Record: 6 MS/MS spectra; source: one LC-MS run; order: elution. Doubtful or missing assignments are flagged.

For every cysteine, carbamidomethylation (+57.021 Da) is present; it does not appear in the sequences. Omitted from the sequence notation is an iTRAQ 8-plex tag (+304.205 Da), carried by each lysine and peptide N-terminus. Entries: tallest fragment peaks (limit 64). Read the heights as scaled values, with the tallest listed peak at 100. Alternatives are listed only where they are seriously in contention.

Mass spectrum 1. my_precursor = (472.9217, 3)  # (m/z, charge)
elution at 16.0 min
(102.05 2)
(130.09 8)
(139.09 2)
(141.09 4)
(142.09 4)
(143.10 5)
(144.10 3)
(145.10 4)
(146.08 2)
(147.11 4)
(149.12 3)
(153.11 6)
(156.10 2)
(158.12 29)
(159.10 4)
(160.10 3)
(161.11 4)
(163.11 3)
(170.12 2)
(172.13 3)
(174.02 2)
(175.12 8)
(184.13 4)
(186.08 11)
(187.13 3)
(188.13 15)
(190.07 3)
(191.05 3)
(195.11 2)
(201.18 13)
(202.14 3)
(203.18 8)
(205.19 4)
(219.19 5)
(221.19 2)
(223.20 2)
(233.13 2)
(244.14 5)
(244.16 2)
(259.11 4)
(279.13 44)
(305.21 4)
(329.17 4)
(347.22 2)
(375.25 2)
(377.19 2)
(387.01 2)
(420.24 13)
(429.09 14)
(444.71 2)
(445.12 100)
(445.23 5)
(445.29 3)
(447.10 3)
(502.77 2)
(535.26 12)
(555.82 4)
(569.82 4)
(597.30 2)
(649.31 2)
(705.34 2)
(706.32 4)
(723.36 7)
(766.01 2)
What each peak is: none
Possible identities: none found

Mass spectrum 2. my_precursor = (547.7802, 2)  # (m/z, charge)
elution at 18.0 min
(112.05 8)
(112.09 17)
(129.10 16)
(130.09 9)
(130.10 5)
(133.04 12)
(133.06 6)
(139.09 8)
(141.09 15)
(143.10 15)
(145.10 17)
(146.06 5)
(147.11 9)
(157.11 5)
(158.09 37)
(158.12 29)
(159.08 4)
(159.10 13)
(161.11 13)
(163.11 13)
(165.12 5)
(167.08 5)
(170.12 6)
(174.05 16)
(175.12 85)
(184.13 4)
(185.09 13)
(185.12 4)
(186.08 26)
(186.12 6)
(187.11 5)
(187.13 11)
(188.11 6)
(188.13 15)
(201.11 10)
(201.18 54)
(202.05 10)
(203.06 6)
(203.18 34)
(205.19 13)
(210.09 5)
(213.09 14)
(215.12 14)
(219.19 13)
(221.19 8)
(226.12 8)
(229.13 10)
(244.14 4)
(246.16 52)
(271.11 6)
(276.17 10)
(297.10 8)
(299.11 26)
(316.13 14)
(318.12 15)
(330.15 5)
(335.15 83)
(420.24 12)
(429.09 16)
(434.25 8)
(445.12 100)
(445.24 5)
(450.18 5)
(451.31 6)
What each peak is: none
Possible identities: not identified

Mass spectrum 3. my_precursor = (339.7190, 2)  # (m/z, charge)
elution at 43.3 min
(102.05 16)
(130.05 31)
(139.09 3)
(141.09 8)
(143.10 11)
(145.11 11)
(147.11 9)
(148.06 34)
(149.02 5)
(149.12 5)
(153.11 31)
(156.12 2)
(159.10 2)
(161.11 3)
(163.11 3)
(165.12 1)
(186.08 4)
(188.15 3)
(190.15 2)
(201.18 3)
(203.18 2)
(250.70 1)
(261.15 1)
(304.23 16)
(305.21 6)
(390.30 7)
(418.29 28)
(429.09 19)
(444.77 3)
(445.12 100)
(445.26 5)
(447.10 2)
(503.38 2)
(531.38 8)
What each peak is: none
Possible identities: not identified

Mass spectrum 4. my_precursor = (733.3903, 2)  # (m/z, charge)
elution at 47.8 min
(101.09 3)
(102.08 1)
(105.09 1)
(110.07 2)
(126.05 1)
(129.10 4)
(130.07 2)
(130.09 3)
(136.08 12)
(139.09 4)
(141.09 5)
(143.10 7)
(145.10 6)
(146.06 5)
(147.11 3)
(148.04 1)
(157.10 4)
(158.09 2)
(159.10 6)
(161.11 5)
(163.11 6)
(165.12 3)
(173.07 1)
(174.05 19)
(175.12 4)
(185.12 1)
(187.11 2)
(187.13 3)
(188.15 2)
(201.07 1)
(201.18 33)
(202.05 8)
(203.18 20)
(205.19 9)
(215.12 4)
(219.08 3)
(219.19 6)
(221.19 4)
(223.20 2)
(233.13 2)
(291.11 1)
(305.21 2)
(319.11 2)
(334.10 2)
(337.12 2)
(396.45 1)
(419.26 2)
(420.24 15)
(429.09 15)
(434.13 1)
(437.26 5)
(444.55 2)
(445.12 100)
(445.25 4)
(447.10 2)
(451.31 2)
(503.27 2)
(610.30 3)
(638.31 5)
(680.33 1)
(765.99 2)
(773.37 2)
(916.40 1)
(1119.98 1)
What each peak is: none
Possible identities: no peptide assigned

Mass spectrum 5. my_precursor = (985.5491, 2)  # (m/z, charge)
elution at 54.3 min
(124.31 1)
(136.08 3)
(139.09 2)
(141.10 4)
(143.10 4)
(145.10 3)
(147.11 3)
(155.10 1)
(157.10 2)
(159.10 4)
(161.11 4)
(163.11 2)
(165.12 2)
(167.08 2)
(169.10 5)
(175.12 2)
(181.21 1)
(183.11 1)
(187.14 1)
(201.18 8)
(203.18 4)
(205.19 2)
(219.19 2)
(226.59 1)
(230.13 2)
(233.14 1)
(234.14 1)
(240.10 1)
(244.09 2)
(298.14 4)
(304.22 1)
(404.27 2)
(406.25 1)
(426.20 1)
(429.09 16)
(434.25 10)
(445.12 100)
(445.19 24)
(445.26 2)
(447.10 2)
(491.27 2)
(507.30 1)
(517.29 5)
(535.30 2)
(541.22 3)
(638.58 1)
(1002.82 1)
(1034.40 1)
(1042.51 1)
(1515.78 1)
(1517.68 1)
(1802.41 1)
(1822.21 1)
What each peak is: none
Possible identities: none found

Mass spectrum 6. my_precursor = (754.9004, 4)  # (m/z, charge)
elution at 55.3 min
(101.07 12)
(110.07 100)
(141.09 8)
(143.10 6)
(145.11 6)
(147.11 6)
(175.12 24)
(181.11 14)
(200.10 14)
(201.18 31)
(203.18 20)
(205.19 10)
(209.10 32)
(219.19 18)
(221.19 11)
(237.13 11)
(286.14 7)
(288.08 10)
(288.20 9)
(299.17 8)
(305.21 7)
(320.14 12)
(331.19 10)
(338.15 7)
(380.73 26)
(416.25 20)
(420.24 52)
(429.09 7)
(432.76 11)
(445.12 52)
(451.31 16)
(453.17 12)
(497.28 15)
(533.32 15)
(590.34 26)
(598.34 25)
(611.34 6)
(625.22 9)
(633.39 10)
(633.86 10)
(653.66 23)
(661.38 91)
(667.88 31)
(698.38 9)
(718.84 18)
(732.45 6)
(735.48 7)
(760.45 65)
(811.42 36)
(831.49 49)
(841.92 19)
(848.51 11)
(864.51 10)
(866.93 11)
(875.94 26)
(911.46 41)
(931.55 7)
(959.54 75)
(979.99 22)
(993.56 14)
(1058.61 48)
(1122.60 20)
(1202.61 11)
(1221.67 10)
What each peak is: Imm-Q 101.07; Imm-H 110.07; y1 175.12; internal-HA-CO 181.11; internal-AQ 200.10; internal-HA 209.10; internal-VH 237.13; internal-GDI 286.14; internal-VAQ 299.17; intact tag 305.21; internal-HAE-H2O 320.14; internal-HAE 338.15; b1 420.24; y4 2+ 432.76; y5 2+ 497.28; b2 533.32; b3 590.34; b9 2+ 598.34; y7 2+ 611.34; a4 633.39; b10 2+ 633.86; b4 661.38; y8 2+ 667.88; b11 2+ 698.38; a5 732.45; y3 735.48; b5 760.45; b6 831.49; y4 864.51; y12-NH3 2+ 866.93; a7 931.55; b7 959.54; y5 993.56; b8 1058.61; y6 1122.60; y7 1221.67
Possible identities:
  DLGAVAQVHAENGDIVEEEQKR selected as M+1 | 90%
PTMs: only the fixed ones

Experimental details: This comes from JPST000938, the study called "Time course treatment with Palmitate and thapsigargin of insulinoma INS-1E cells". The biological material was derived from Rattus rattus. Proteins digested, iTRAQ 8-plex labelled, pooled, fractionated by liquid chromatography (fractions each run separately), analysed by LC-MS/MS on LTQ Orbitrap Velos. Recorded for this sample: material: INS-1E insulinoma cells; strain: INS-1E. Digestion: trypsin. MS2 spectra: HCD, acquired on LTQ Orbitrap Velos.